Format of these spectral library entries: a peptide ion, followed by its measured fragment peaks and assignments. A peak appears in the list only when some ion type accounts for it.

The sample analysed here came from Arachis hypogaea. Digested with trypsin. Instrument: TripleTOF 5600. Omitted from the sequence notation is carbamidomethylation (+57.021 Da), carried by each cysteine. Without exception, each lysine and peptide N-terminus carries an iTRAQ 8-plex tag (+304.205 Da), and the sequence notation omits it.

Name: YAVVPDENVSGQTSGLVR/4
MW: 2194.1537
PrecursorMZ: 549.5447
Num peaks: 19
175.117 419 y1
342.129 509 int. PDE
359.121 162 int. DEN
390.203 182 y15++++
440.278 156 a1
444.286 111 y4
456.173 288 int. PDEN
468.276 668 b1
511.314 138 a2
531.331 445 y5
539.312 999 b2
638.382 421 b3
737.441 234 b4
743.408 114 y7-NH3
817.446 117 y8
886.468 314 y9-H2O
904.500 497 y9
1117.614 168 y11
1361.690 134 y13
Reliability: confident

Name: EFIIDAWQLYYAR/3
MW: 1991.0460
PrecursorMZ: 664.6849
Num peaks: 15
305.216 248 intact tag
392.198 124 y3-NH3
406.262 134 a1
409.216 113 y3
434.257 999 b1
553.320 85 a2
572.287 283 y4
581.319 959 b2
685.365 332 y5
694.412 425 b3
796.400 198 y6-NH3
807.505 85 b4
813.435 247 y6
922.516 322 b5
1185.578 207 y9
Reliability: confident

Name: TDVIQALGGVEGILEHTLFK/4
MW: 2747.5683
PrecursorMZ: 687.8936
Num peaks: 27
110.070 102 immonium H
352.197 69 int. HTL
406.254 53 b1
451.325 170 y1
503.274 87 b2-H2O
521.293 945 b2
598.382 277 y2
602.344 69 b3-H2O
620.347 999 b3
681.419 59 y9++
711.475 140 y3
733.443 484 b4
812.536 96 y4
823.990 101 y12++
843.491 74 b5-H2O
852.491 182 y13++
861.497 102 b5
932.544 149 b6
932.551 314 y5-NH3
949.582 124 y5
1060.618 43 y6-H2O
1078.616 43 y6
1173.692 46 y7-H2O
1191.721 45 y7
1343.804 36 y9-H2O
1490.859 103 y10
1628.921 38 y12-H2O
Reliability: confident